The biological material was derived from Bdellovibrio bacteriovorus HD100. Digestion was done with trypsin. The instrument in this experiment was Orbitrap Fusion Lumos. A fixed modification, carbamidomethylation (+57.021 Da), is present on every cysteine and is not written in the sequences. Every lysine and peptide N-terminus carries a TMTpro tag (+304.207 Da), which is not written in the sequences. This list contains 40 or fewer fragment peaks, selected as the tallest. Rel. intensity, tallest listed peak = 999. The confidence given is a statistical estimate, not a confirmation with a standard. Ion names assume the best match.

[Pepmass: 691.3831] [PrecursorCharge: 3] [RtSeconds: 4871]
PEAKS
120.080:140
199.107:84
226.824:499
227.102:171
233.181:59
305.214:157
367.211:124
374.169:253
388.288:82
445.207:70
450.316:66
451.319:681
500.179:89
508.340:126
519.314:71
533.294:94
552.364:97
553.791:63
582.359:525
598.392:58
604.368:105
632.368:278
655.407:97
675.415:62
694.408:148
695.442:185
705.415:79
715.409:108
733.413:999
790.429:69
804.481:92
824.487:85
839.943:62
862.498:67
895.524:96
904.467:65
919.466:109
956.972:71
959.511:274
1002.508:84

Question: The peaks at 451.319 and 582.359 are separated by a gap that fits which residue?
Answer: Difference 131.040, in line with methionine (M) (residue mass 131.040).

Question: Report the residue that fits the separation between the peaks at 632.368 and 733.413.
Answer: The peaks are 101.045 apart, matching threonine (T) with residue mass 101.048.

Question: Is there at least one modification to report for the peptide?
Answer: No, there is none to report.

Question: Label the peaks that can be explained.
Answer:
451.319: y1 +K
582.359: y2 +M
695.442: y3 +L
824.487: y4 +E
895.524: y5 +A
533.294: b2 +NN
632.368: b3 +V
733.413: b4 +T
959.511: b6 +PE
715.409: b4-H2O
604.368: a3
705.415: a4
199.107: internal-TP
227.102: internal-PE
374.169: internal-PEF
445.207: internal-PEFA
120.080: imm. F
305.214: tag ion

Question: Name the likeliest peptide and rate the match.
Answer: NNVTPEFAAELMK 0.99